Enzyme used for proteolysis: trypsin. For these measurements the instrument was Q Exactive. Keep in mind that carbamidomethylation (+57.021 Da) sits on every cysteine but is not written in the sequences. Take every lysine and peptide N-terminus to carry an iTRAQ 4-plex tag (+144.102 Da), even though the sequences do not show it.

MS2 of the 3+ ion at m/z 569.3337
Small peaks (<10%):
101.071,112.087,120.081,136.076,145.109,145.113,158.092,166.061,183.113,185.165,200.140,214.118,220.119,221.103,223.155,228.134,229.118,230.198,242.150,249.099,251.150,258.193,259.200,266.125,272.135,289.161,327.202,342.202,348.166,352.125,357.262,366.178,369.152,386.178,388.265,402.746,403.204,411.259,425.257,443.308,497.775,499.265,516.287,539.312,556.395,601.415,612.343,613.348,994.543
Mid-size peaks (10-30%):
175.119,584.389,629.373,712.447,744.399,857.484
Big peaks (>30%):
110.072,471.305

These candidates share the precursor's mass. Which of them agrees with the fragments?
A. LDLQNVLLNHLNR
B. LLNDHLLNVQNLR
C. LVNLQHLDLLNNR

C, i.e. LVNLQHLDLLNNR. For the b and y ions, the match counts are 4 for A, 4 for B and 16 for C.

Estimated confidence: very strong, 99%
Matched peaks: y1 +R 175.119, y2 +N 289.161, y3 +N 403.204, y4 +L 516.287, y5 +L 629.373, y6 +D 744.399, y7 +L 857.484, y8 +H 994.543, y8++ 497.775, b1 +L 258.193, b2 +V 357.262, b3 +N 471.305, b4 +L 584.389, b5 +Q 712.447, b6++ +H 425.257, b8++ +LD 539.312, y1-NH3 158.092, y2-NH3 272.135, y3-NH3 386.178, y4-NH3 499.265, y5-NH3 612.343, a1 230.198, a3 443.308, a4 556.395, NL-CO internal 200.140, VN internal 214.118, HL-CO internal 223.155, NL internal 228.134, LD internal 229.118, LQ internal 242.150, HL internal 251.150, QH internal 266.125, VNL internal 327.202, LDL internal 342.202, HLD internal 366.178, imm. Q 101.071, imm. H 110.072, imm. R-NH3 112.087, whole tag 145.109